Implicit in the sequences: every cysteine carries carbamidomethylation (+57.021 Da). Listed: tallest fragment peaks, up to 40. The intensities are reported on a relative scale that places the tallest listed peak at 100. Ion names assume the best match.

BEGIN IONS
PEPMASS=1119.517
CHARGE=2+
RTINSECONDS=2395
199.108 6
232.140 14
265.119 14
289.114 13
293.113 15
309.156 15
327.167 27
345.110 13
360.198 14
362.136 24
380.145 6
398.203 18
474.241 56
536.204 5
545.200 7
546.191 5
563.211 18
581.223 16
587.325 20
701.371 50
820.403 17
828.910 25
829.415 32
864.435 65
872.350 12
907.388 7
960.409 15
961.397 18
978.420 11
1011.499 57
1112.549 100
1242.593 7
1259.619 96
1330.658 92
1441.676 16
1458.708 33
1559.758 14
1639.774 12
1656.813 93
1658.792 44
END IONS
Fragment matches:
1112.549: y9
1259.619: y10
1656.813: y14
1330.658: y11
864.435: y7
1011.499: y8
474.241: y4
701.371: y6
1458.708: y12
829.415: y14++ isotope
327.167: PTQ internal
828.910: y14++
362.136: b3-H2O
587.325: y5
398.203: PTQA internal
563.211: b5-H2O
961.397: b9-NH3
820.403: y14-NH3++
1441.676: y12-NH3
581.223: b5
293.113: b2
960.409: b9-H2O
309.156: PTQ-H2O internal
360.198: y3
232.140: y2
1559.758: y13
265.119: a2
289.114: SSN internal
1639.774: y14-NH3
978.420: b9
907.388: b8
1242.593: y10-NH3
380.145: b3
199.108: PT internal
Leading candidate: EYSSNPTQAFTFYNINQGR picked at isotope +1 (highly likely, 90%)
Modified residues: none
Calculated mass: 2236.0185 Da
Bond coverage: 15 of 18
Protein: Metallophosphoesterase domain-containing protein 1 (MPPED1, O15442)
Position in protein: 49-67
Species: Homo sapiens
Stretches of unproven order: E1-Y2, S4-N5, G18-R19

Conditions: Species sampled: Homo sapiens. Fragmentation was carried out by HCD.